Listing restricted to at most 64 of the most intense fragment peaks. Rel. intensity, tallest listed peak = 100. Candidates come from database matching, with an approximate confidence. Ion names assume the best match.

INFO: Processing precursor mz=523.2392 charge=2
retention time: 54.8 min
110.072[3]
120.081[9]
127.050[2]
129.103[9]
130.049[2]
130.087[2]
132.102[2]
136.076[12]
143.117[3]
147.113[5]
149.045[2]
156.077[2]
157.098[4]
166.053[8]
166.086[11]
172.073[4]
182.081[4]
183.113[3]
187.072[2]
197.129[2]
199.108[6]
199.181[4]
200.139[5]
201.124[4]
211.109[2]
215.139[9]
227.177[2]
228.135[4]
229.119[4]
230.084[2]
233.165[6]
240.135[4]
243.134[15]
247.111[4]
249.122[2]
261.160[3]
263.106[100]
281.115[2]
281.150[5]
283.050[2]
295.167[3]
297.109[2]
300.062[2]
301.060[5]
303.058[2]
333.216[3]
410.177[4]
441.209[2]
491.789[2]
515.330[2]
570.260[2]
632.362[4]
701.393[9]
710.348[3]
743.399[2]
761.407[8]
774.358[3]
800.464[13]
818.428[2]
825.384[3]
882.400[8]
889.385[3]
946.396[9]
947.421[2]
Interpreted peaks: F immonium (120.081), a2 (129.103), y1-NH3 (130.087), y1 (147.113), b2 (157.098), y3 (441.209), y4 (570.260), y6-CH4SO (710.348), y6 (774.358), y7-CH4SO (825.384), y8-CH4SO (882.400), y7 (889.385), y8 (946.396)
Proposed sequence: VGDGFEFM(+15.99)K - 0.80

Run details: Origin (species): Danio rerio. Conditions of this sample: material: gut; genotype: wild type. Digestion: trypsin. Instrument used: Orbitrap Exploris 480. Fragmentation used: HCD.